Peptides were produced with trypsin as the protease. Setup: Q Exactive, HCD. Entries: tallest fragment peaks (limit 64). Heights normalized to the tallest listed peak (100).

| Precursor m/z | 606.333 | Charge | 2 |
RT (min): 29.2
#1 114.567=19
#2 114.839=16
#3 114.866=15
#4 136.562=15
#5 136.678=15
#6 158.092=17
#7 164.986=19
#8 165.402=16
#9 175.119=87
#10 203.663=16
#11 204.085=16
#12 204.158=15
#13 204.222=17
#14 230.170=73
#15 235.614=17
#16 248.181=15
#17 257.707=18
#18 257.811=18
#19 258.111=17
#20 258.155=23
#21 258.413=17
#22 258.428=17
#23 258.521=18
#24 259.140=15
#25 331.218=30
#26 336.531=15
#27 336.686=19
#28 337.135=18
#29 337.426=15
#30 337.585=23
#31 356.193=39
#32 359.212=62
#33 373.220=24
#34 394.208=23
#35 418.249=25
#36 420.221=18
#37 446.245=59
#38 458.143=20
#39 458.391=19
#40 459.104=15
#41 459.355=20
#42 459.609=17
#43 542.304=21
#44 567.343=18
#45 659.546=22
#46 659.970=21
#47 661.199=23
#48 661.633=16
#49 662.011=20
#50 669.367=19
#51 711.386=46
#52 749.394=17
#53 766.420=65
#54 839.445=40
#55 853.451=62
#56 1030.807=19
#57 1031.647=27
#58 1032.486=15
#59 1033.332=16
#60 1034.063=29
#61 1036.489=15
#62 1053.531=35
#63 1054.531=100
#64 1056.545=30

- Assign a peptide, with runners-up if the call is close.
  1. (tmt)-ESPPAQPTR (confidence 0.99)

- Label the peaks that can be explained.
  175.119	y1+
230.170	tag ion
766.420	y7+
359.212	b1+
853.451	y8+
446.245	b2+
711.386	b5+
839.445	b6+
356.193	y3-NH3+
331.218	a1+
418.249	a2+
373.220	y3+
394.208	internal PPAQ
258.155	y2-H2O+
669.367	y6+
749.394	y7-NH3+
158.092	y1-NH3+
259.140	y2-NH3+